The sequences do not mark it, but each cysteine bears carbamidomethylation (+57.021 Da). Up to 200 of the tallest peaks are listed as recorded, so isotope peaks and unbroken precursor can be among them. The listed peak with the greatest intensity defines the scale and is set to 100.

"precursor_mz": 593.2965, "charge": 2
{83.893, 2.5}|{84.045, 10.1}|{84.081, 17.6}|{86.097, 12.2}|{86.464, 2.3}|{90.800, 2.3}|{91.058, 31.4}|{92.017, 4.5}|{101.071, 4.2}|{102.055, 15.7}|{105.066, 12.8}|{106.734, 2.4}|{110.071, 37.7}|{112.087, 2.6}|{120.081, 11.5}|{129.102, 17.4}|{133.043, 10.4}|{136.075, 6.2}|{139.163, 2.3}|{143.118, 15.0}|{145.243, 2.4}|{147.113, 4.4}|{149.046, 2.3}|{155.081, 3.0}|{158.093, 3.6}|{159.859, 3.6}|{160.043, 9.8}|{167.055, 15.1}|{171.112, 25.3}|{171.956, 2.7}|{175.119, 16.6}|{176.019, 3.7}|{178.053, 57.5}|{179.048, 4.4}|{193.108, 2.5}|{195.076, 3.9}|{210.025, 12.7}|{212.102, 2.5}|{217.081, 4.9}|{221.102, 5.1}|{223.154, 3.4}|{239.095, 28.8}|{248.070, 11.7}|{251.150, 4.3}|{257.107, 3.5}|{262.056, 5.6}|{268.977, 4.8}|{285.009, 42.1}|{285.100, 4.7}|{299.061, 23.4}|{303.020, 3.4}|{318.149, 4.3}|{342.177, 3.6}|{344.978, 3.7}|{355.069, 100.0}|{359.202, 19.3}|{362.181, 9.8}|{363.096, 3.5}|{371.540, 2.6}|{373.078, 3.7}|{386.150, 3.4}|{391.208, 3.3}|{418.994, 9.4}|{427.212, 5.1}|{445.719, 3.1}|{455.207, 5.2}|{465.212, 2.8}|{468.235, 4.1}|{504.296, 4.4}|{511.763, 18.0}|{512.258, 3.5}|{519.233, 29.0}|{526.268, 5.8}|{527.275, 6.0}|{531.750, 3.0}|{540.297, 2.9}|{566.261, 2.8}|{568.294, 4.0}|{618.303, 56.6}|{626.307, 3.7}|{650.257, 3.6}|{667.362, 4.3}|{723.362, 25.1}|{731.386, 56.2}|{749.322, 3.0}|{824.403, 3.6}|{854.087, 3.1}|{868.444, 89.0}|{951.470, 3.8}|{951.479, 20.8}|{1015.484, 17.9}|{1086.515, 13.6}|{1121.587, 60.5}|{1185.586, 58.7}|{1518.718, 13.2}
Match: VAM[Oxidation]HLVCPSR
Confidence in the match: 0.99
Mods: oxidation on M3; Calculated monoisotopic mass: 1184.5794 Da; Intensity explained: 42%; Bond coverage: 8 of 9; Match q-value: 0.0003; Source protein: Beta-1,4-glucuronyltransferase 1 (B4GAT1, O43505)
Peak identities: 86.097 immonium L/I, 110.071 immonium H, 112.087 immonium R-NH3, 133.043 immonium C(cam), 143.118 a2, 158.093 y1-NH3, 171.112 b2, 175.119 y1, 318.149 b3, 342.177 y3-NH3, 359.202 y3, 391.208 b4-CH4SO, 427.212 a4, 455.207 b4, 504.296 b5-CH4SO, 519.233 y4, 540.297 a5, 568.294 b5, 618.303 y5, 667.362 b6, 731.386 y6, 868.444 y7, 951.479 y8-CH4SO, 1015.484 y8, 1086.515 y9, 1185.586 prec

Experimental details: Biological source: Homo sapiens. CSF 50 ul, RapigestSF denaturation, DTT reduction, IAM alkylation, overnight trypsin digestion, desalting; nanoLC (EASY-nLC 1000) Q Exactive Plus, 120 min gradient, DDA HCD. Experimental condition: material: cerebrospinal fluid. Digest: trypsin. Multiply charged fragments may be listed at their singly charged m/z, since the data were charge-deconvoluted.